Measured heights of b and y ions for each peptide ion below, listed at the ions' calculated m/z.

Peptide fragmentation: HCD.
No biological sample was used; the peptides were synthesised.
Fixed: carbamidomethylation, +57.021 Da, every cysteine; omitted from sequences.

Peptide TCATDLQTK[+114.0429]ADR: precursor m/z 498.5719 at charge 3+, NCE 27
175.1190 -> 270 y1
262.0856 -> 400 b2
290.1459 -> 120 y2
302.1641 -> 80 y4 2+
333.1227 -> 160 b3
352.6879 -> 230 y5 2+
361.1830 -> 420 y3
416.7172 -> 80 y6 2+
473.2592 -> 240 y7 2+
549.1973 -> 360 b5
581.2966 -> 150 y9 2+
603.3209 -> 480 y4
616.8151 -> 699 y10 2+
662.2814 -> 120 b6
696.8304 -> 190 y11 2+
704.3686 -> 999 y5
832.4272 -> 290 y6
945.5112 -> 100 y7
1060.5382 -> 100 y8

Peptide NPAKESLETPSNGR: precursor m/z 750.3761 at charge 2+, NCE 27
212.1030 -> 428 b2
283.1401 -> 285 b3
411.2350 -> 285 b4
530.2681 -> 571 y5
540.2776 -> 428 b5
609.3097 -> 428 y11 2+
631.3158 -> 428 y6
644.8282 -> 428 y12 2+
693.3546 -> 571 y13 2+
740.3937 -> 143 b7
760.3584 -> 571 y7
869.4363 -> 285 b8
873.4424 -> 285 y8
960.4745 -> 714 y9
970.4840 -> 285 b9
1089.5171 -> 999 y10
1217.6121 -> 428 y11

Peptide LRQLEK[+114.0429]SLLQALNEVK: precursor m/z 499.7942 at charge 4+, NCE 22
147.1128 -> 40 y1
245.1370 -> 20 y4 2+
246.1812 -> 70 y2
256.1712 -> 10 b4 2+
270.1924 -> 40 b2
301.6790 -> 90 y5 2+
320.6925 -> 90 b5 2+
337.1976 -> 90 y6 2+
361.5487 -> 40 b8 3+
375.2238 -> 50 y3
398.2510 -> 40 b3
399.2434 -> 160 b9 3+
401.2269 -> 130 y7 2+
441.7614 -> 70 b6 2+
441.9296 -> 260 b10 3+
457.7689 -> 30 y8 2+
465.6087 -> 150 b11 3+
485.2774 -> 60 b7 2+
489.2667 -> 599 y4
511.3351 -> 90 b4
541.8195 -> 490 b8 2+
598.3615 -> 889 b9 2+
602.3508 -> 509 y5
628.3618 -> 10 y15 3+
640.3777 -> 130 b5
662.3908 -> 370 b10 2+
673.3879 -> 999 y6
678.8959 -> 120 y11 2+
697.9094 -> 470 b11 2+
743.4172 -> 30 y12 2+
754.4514 -> 30 b12 2+
801.4465 -> 220 y7
811.4728 -> 10 b13 2+
875.9941 -> 30 b14 2+
882.5156 -> 30 b6
1082.6317 -> 10 b8

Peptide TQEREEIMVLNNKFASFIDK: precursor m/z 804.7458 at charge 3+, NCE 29
147.1128 -> 400 y1
230.1135 -> 50 b2
262.1397 -> 699 y2
375.2238 -> 190 y3
443.7169 -> 150 b7 2+
509.2371 -> 340 b8 2+
535.2875 -> 80 y9 2+
558.7713 -> 260 b9 2+
592.3090 -> 170 y10 2+
609.3243 -> 220 y5
615.3134 -> 60 b10 2+
648.8510 -> 280 y11 2+
680.3614 -> 310 y6
763.9054 -> 50 y13 2+
773.3424 -> 330 b6
793.4037 -> 180 b13 2+
827.4298 -> 869 y7
866.9380 -> 230 b14 2+
886.4265 -> 659 b7
902.4565 -> 70 b15 2+
945.9725 -> 180 b16 2+
955.5247 -> 250 y8
1017.4670 -> 909 b8
1019.5068 -> 60 b17 2+
1069.5676 -> 230 y9
1076.0488 -> 80 b18 2+
1116.5354 -> 999 b9
1133.5623 -> 460 b19 2+
1183.6106 -> 440 y10
1229.6195 -> 490 b10
1296.6947 -> 190 y11
1343.6624 -> 170 b11
1457.7053 -> 170 b12

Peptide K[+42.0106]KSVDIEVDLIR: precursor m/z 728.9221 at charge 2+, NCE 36
175.1190 -> 280 y1
299.2078 -> 260 b2
386.2398 -> 40 b3
401.2871 -> 320 y3
516.3140 -> 50 y4
615.3824 -> 130 y5
643.8694 -> 90 y11 2+
744.4250 -> 210 y6
857.5091 -> 360 y7
972.5360 -> 350 y8
1071.6045 -> 200 y9
1158.6365 -> 999 y10
1286.7314 -> 90 y11

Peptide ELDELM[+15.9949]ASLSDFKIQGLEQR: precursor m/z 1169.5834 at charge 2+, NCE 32
175.1190 -> 360 y1
243.1339 -> 60 b2
303.1775 -> 609 y2
358.1609 -> 380 b3
432.2201 -> 280 y3
487.2035 -> 549 b4
545.3042 -> 90 y4
600.2875 -> 260 b5
602.3256 -> 979 y5
730.3842 -> 999 y6
747.3229 -> 120 b6
796.4255 -> 240 y14 2+
818.3600 -> 130 b7
843.4683 -> 769 y7
869.9432 -> 350 y15 2+
905.3921 -> 70 b8
971.5632 -> 470 y8
991.0066 -> 110 y17 2+
1118.6317 -> 939 y9
1233.6586 -> 340 y10
1320.6907 -> 949 y11
1433.7747 -> 340 y12
1520.8068 -> 509 y13
1591.8439 -> 360 y14

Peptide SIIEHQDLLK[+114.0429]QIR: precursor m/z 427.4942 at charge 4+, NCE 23
175.1190 -> 60 y1
201.1234 -> 190 b2
288.2030 -> 70 y2
314.2074 -> 10 b3
329.7034 -> 80 y4 2+
354.6874 -> 30 b6 2+
386.2454 -> 50 y5 2+
416.2616 -> 160 y3
422.2422 -> 40 y9 3+
442.7874 -> 60 y6 2+
502.9511 -> 999 y11 3+
540.6458 -> 40 y12 3+
564.3302 -> 20 y8 2+
632.8597 -> 110 y9 2+
658.3995 -> 160 y4
697.3810 -> 100 y10 2+
771.4835 -> 30 y5
823.3945 -> 10 b7

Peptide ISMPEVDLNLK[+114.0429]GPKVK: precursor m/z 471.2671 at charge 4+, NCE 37
147.1128 -> 290 y1
201.1234 -> 729 b2
246.1812 -> 210 y2
264.6788 -> 30 y5 2+
332.1638 -> 70 b3
374.2762 -> 70 y3
385.7478 -> 80 y6 2+
429.2166 -> 90 b4
442.2898 -> 190 y7 2+
471.3289 -> 240 y4
499.3113 -> 190 y8 2+
517.6349 -> 40 y13 3+
528.3504 -> 999 y5
555.8533 -> 110 y9 2+
558.2592 -> 140 b5
613.3668 -> 150 y10 2+
657.3276 -> 20 b6
662.9010 -> 100 y11 2+
727.4223 -> 60 y12 2+
770.4883 -> 579 y6
775.9487 -> 80 y13 2+
883.5724 -> 280 y7
997.6153 -> 240 y8
1110.6993 -> 70 y9
1225.7263 -> 100 y10
1324.7947 -> 50 y11

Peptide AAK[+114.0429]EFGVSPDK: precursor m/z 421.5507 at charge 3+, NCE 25
143.0815 -> 120 b2
147.1128 -> 70 y1
180.0999 -> 30 y3 2+
193.1133 -> 10 b3 2+
223.6159 -> 120 y4 2+
257.6346 -> 30 b4 2+
262.1397 -> 80 y2
273.1501 -> 30 y5 2+
331.1689 -> 30 b5 2+
359.1925 -> 490 y3
359.6796 -> 20 b6 2+
375.1951 -> 40 y7 2+
385.2194 -> 70 b3
446.2245 -> 999 y4
452.7298 -> 10 b8 2+
514.2620 -> 110 b4
545.2930 -> 190 y5
560.7853 -> 150 y9 2+
596.3038 -> 60 y10 2+
602.3144 -> 639 y6
661.3304 -> 70 b5
718.3519 -> 270 b6
749.3828 -> 180 y7
817.4203 -> 40 b7
878.4254 -> 70 y8